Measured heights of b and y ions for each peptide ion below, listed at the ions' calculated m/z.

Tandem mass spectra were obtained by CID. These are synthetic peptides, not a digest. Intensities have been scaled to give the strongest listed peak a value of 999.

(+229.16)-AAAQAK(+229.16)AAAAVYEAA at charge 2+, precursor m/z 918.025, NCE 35
301.2073 30 b1
372.2444 30 b2
443.2816 40 b3
535.8398 80 b7++
552.2664 10 y5
571.3401 230 b4
597.3400 20 y10++
606.8769 230 b9++
623.3035 10 y6
632.8586 20 y11++
642.3773 509 b5
691.9296 589 b11++
694.3406 40 y7
696.8879 50 y12++
732.4064 40 y13++
765.3777 70 y8
767.9250 40 y14++
773.4613 360 b12++
836.4149 70 y9
837.9826 819 b13++
873.5012 999 b14++
999.6351 60 b6
1070.6722 50 b7
1141.7094 60 b8
1193.6727 20 y10
1212.7465 60 b9
1264.7098 30 y11
1283.7836 50 b10
1382.8521 40 b11
1534.8427 20 y14

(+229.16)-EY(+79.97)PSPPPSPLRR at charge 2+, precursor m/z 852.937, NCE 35
331.2201 90 y2
359.2128 400 b1
363.2245 10 y6++
411.7509 10 y7++
444.3041 50 y3
460.2773 90 y8++
503.7932 40 y9++
541.3569 120 y4
552.3196 30 y10++
602.2424 529 b2
628.3889 30 y5
673.8345 150 y11++
699.2952 40 b3
725.4417 390 y6
765.8814 270 b11++
786.3273 320 b4
822.4944 999 y7
883.3800 50 b5
919.5472 609 y8
980.4328 50 b6
1006.5792 30 y9
1077.4856 20 b7
1103.6320 410 y10
1164.5176 30 b8
1261.5703 30 b9
1346.6616 280 y11
1374.6544 60 b10
1530.7555 260 b11

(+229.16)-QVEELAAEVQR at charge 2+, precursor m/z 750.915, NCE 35
303.1775 70 y2
358.2288 779 b1
402.2459 559 y3
457.2972 340 b2
458.2484 90 y8++
531.2885 140 y4
586.3398 629 b3
602.3256 300 y5
673.3628 340 y6
715.3824 779 b4
786.4468 589 y7
828.4664 470 b5
899.5035 539 b6
915.4894 519 y8
970.5406 460 b7
1044.5320 729 y9
1099.5833 999 b8
1143.6005 899 y10
1198.6517 330 b9
1326.7102 320 b10

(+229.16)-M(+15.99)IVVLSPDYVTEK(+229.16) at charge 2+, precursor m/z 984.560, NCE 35
376.2757 200 y1
377.2056 200 b1
490.2897 190 b2
505.3183 80 y2
584.3084 10 y8++
589.3581 340 b3
606.3660 240 y3
688.4265 420 b4
690.3846 50 y10++
705.4344 90 y4
739.9188 30 y11++
796.4609 20 y12++
801.5106 579 b5
868.4977 500 y5
888.5426 539 b6
1080.5775 909 y7
1100.6223 240 b8
1167.6095 999 y8
1263.6857 30 b9
1280.6936 569 y9
1362.7540 90 b10
1379.7620 519 y10
1463.8018 30 b11
1478.8303 310 y11
1591.9144 160 y12
1592.8444 190 b12